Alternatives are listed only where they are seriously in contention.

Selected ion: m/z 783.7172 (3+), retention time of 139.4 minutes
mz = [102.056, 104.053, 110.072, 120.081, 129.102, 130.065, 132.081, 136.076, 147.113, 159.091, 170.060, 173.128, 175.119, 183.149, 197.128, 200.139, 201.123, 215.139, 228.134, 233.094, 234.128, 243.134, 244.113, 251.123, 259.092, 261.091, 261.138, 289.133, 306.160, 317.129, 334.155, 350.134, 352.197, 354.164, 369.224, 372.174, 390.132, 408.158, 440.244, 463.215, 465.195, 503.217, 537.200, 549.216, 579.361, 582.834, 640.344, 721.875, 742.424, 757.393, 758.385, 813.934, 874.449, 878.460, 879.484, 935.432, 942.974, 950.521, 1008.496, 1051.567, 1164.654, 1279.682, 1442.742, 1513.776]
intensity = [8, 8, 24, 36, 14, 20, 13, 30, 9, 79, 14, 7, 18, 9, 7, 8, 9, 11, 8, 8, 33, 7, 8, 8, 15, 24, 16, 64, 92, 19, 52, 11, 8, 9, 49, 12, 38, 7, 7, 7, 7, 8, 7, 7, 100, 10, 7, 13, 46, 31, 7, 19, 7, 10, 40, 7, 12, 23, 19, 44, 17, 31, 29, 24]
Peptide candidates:
1) WFMEEIAYDITAHYPLPPR (confidence 0.99)
Molecular formula: C112H157N25O29S; Calculated monoisotopic mass: 2348.1300 Da; Precursor error: -0.1 ppm; Bond coverage: 15 of 18; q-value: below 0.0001; Precursor neutral mass: 2348.130 Da; Order not shown by the fragments: W1-F2, P15-L16
Ion assignments: 175.119 is y1 | 369.224 is y3 | 579.361 is y5 | 742.424 is y6 | 879.484 is y7 | 440.244 is y7^2+ | 950.521 is y8 | 1051.567 is y9 | 1164.654 is y10 | 582.834 is y10^2+ | 1279.682 is y11 | 640.344 is y11^2+ | 1442.742 is y12 | 721.875 is y12^2+ | 1513.776 is y13 | 757.393 is y13^2+ | 813.934 is y14^2+ | 878.460 is y15^2+ | 942.974 is y16^2+ | 1008.496 is y17^2+ | 334.155 is b2 | 465.195 is b3 | 352.197 is y3-NH3 | 306.160 is a2 | 197.128 is internal-IT-H2O | 215.139 is internal-IT | 233.094 is internal-ME-CO | 243.134 is internal-EI | 259.092 is internal-EE | 261.091 is internal-ME | 350.134 is internal-AYD | 354.164 is internal-EEI-H2O | 372.174 is internal-EEI | 390.132 is internal-MEE | 408.158 is internal-FME | 463.215 is internal-IAYD | 503.217 is internal-MEEI | 537.200 is internal-FMEE | 102.056 is immonium E | 104.053 is immonium M | 110.072 is immonium H | 120.081 is immonium F | 136.076 is immonium Y | 159.091 is immonium W

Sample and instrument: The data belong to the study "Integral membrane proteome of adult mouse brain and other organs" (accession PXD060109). The sample material stems from Mus musculus. Label-free quantitative proteomics of integral membrane fractions from brain and other organs of adult wild-type mice, used to compare the abundance of calcium transport systems (PMCA, NCX, SERCA) across tissues. There is one run per tissue. The sample was digested using trypsin.